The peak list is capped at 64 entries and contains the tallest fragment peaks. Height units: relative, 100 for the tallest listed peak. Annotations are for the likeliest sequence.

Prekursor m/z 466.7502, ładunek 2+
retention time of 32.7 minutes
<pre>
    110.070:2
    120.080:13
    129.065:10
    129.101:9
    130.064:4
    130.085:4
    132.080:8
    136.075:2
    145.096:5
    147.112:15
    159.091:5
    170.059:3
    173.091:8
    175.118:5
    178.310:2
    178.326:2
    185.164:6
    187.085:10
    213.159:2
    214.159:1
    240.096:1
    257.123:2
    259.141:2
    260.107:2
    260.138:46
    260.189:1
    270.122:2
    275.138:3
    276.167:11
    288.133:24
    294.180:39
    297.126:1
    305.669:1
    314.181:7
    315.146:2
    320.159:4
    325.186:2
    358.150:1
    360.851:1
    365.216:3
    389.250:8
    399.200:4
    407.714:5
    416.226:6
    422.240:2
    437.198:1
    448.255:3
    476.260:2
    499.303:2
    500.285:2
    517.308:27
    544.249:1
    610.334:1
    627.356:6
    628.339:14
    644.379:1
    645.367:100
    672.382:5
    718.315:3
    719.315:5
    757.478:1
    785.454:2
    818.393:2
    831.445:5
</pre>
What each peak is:
175.12  y1 +R
276.17  y2 +T
389.25  y3 +I
517.31  y4 +Q
645.37  y5 +Q
831.45  y6 +W
416.23  y6++
288.13  b2 +TW
544.25  b4 +QQ
259.14  y2-NH3
499.30  y4-H2O
500.29  y4-NH3
627.36  y5-H2O
628.34  y5-NH3
314.18  y5-H2O++
407.71  y6-NH3++
270.12  b2-H2O
260.14  a2
257.12  int. QQ
315.15  int. WQ
159.09  imm(W)
ID: TWQQITR [99%]
Modifications: none; Molecular formula: C41H65N13O12; Matched intensity: 59%; Bonds covered: 6 of 6; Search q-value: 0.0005; Measured neutral mass: 931.486 Da; Residues the ladder does not order: none

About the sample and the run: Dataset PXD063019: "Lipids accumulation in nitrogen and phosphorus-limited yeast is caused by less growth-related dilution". The study covers Yarrowia lipolytica and Rhodotorula toruloides. Sample details: strain: IFO0880; material: cells; method: label-free data-dependent acquisition, Orbitrap Fusion Lumos. Proteins were digested with trypsin. Acquired with HCD fragmentation.